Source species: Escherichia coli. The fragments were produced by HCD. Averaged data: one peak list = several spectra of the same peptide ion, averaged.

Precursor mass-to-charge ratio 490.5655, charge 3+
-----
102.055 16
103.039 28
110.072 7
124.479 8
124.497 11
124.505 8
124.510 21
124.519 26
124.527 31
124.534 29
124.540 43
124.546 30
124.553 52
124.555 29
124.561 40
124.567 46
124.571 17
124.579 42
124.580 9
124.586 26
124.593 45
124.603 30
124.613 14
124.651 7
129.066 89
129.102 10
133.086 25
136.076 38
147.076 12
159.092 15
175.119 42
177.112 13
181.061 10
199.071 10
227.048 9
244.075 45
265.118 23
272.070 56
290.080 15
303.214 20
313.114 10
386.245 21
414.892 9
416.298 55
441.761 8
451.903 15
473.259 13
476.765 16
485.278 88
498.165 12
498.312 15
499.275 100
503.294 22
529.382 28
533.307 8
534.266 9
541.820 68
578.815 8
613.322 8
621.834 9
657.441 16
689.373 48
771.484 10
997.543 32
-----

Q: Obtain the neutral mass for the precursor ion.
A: Taking the proton mass 1.00728 off the m/z and then multiplying by 3 gives 1468.675 Da.

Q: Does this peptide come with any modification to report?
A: Yes (carbamidomethylation on C2 and phosphorylation on S4).

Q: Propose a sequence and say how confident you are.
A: EC[Carbamidomethyl]IS[Phospho]ENQILKR
How sure: 99%

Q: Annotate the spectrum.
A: 102.055 = a1 | 175.119 = y1 | 272.070 = b2-H2O | 290.080 = b2 | 303.214 = y2 | 386.245 = y6^2+ | 416.298 = y3 | 441.761 = y7-H2O^2+ | 485.278 = y8-H3PO4^2+ | 529.382 = y4 | 534.266 = y8^2+ | 541.820 = y9-H3PO4^2+ | 621.834 = y10-H3PO4^2+ | 657.441 = y5 | 771.484 = y6

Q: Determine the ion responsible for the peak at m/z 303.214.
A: The peak at m/z 303.214 comes from y2, that is, the last 2 residues (KR), charge 1+.

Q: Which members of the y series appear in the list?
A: y1, y2, y3, y4, y5, y6 and y8.